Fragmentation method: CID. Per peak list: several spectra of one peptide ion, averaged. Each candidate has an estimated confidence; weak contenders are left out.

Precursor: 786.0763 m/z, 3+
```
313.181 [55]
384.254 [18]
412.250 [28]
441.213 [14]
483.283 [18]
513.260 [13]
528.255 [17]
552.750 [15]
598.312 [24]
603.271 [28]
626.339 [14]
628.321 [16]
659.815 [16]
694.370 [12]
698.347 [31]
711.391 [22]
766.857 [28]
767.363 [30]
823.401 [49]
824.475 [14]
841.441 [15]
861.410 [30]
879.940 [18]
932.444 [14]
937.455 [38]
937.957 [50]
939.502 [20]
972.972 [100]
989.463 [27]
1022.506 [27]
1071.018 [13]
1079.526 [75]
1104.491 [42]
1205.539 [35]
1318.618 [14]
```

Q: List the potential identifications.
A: VVNVADILDVLTN(deam)GAYASVEHR
Certainty: near certain

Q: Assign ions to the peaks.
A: y18++ = 972.972 | y20++ = 1079.526 | b3 = 313.181 | y17++ 13C = 937.957 | y15++ = 823.401 | y10 = 1104.491 | y17++ = 937.455 | y11 = 1205.539 | y6 = 698.347 | y7 = 861.410 | y14++ 13C = 767.363 | y14++ = 766.857 | y11++ = 603.271 | b4 = 412.250 | y19++ = 1022.506 | y9 = 989.463 | b6 = 598.312 | b7 = 711.391 | b9 = 939.502 | a4 = 384.254 | b5 = 483.283 | y16++ = 879.940 | y12++ = 659.815 | y10++ = 552.750 | y8 = 932.444 | y3 = 441.213 | y12 = 1318.618 | b8 = 824.475 | y20-NH3++ = 1071.018 | b7-NH3 = 694.370

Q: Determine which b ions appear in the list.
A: b3, b4, b5, b6, b7, b8 and b9.

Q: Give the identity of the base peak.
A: The signal at m/z 972.972 corresponds to y18++, namely the last 18 residues (ADILDVLTNGAYASVEHR), charge 2+.

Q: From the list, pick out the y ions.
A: y3, y6, y7, y8, y9, y10, y11, y12, y14, y15, y16, y17, y18, y19 and y20.